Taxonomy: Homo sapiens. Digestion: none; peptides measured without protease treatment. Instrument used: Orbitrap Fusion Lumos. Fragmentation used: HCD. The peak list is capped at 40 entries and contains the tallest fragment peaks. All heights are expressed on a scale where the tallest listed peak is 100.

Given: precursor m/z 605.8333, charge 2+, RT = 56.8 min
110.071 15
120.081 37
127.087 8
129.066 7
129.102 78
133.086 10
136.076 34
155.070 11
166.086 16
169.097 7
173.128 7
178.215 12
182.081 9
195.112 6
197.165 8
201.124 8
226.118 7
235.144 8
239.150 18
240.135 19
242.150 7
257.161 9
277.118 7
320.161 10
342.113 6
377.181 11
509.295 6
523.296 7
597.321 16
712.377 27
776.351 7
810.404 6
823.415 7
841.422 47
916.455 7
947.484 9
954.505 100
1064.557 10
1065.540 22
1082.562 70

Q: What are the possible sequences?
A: KQIEYRNLF (99%)

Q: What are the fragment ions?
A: 120.081 [imm(F)]; 136.076 [imm(Y)]; 166.086 [y1]; 239.150 [b2-H2O]; 240.135 [b2-NH3]; 242.150 [QI internal]; 257.161 [b2]; 523.296 [b8^2]; 597.321 [parent-NH3^2]; 712.377 [y5]; 823.415 [y6-H2O]; 841.422 [y6]; 954.505 [y7]; 1064.557 [y8-H2O]; 1065.540 [y8-NH3]; 1082.562 [y8]

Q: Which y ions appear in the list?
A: y1, y5, y6, y7 and y8.